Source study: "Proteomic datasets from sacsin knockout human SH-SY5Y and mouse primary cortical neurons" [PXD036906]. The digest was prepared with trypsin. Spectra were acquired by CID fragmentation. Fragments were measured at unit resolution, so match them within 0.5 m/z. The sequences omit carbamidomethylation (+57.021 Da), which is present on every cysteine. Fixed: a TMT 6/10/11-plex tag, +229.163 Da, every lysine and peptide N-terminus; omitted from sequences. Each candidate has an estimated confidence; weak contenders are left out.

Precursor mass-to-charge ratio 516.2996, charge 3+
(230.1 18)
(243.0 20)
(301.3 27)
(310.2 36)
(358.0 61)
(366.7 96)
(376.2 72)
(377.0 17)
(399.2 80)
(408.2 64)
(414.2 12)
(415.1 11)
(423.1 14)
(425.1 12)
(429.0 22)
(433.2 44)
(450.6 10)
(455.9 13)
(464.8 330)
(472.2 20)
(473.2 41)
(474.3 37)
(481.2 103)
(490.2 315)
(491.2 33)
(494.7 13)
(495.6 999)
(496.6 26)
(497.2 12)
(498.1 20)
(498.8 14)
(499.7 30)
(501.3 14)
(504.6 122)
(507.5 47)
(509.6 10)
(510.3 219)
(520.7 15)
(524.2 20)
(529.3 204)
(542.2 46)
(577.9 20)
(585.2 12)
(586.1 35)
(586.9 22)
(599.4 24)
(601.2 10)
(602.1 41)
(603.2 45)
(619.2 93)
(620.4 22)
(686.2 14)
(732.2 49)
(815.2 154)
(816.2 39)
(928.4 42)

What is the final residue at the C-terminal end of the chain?
K = lysine.

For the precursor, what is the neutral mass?
The calculation (m/z − 1.00728) × 3 returns 1545.877 Da.

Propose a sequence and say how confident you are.
AIGNTELENK (very strong)

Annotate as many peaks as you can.
y1 at 376.2 | y2 at 490.2 | y3 at 619.2 | y3²⁺ at 310.2 | y4 at 732.2 | y4²⁺ at 366.7 | b5 at 686.2 | b6 at 815.2 | b6²⁺ at 408.2 | b7 at 928.4 | b7²⁺ at 464.8 | b8²⁺ at 529.3 | b9²⁺ at 586.1 | b6-H2O²⁺ at 399.2 | p-H2O³⁺ at 510.3 | y1 M+1 at 377.0 | y2 M+1 at 491.2 | y3 M+1 at 620.4 | b6 M+1 at 816.2

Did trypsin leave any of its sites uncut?
Zero.

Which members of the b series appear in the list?
b5, b6, b7, b8 and b9.